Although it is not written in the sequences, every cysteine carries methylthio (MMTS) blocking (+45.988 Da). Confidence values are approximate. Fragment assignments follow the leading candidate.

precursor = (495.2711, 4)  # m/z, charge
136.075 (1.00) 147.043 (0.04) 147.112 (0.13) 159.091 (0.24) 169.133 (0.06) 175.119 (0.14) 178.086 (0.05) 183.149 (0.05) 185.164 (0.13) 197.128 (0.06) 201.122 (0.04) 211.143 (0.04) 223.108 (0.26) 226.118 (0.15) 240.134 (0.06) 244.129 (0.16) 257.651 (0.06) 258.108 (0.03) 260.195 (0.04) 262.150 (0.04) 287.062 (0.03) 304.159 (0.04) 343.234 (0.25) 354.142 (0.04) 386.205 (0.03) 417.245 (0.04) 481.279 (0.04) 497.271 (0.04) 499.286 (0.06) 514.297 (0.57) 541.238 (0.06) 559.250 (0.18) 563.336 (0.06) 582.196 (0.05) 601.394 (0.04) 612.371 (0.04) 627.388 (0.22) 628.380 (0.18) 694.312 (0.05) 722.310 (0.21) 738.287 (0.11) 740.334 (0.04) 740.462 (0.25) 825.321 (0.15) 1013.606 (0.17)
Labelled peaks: 175.12 is y1 +R | 304.16 is y2 +E | 417.25 is y3 +I | 514.30 is y4 +P | 257.65 is y4^2 | 627.39 is y5 +L | 740.46 is y6 +L | 563.34 is y10^2 | 740.33 is b6 | 497.27 is y4-NH3 | 559.25 is b5-H2O | 722.31 is b6-H2O | 183.15 is int. LP-CO | 211.14 is int. LP | 244.13 is int. DK | 258.11 is int. AAD | 386.21 is int. AADK | 136.08 is imm. Y
Call: EGDKFYIAADKLLPIER (confident, 99%)
Mods: none; Elemental formula: C91H144N22O27; Calculated mass: 1977.0571 Da; Error: -0.9 ppm; Matched intensity: 55%; Bond coverage: 8 of 16; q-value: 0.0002; Organism: Saccharomyces cerevisiae

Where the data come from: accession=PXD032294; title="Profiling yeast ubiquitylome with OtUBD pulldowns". The biological source of the sample is Saccharomyces cerevisiae. The sample: material: whole cell lysate, affinity pulldown eluate; medium: YPD; time: mid-exponential phase. Peptides were generated by digestion with trypsin. Instrument used: Q Exactive.